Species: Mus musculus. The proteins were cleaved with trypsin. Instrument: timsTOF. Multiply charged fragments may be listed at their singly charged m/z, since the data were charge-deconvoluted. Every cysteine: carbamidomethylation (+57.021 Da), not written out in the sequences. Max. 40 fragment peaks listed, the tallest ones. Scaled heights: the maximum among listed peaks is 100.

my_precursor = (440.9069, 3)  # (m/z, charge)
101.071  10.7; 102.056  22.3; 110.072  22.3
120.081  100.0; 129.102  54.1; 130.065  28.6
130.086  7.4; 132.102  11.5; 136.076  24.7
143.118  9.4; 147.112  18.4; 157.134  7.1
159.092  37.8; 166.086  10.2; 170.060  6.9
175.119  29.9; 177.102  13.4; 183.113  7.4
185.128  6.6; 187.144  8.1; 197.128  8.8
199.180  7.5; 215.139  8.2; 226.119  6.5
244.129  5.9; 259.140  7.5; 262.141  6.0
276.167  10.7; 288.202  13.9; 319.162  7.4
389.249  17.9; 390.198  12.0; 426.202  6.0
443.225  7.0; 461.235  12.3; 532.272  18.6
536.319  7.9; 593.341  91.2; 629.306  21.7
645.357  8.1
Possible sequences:
1. KDAQWVGFITR	confident
Mods: none
Elemental formula: C61H93N17O16
Calculated monoisotopic mass: 1319.6986 Da
Share of listed intensity explained: 53%
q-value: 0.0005
From protein: Acid ceramidase (Asah1, Q9WV54)
Species: Mus musculus
Neutral mass: 1319.699 Da
Residues whose order the peaks leave open: K1-D2, A3-Q4
Annotated peaks: 101.071 = immonium Q; 120.081 = immonium F; 159.092 = immonium W; 175.119 = y1; 187.144 = int. IT-CO; 197.128 = int. IT-H2O; 215.139 = int. IT; 226.119 = b2-H2O; 244.129 = b2; 259.140 = y2-NH3; 276.167 = y2; 389.249 = y3; 426.202 = b4-NH3; 443.225 = b4; 536.319 = y4; 593.341 = y5; 629.306 = b5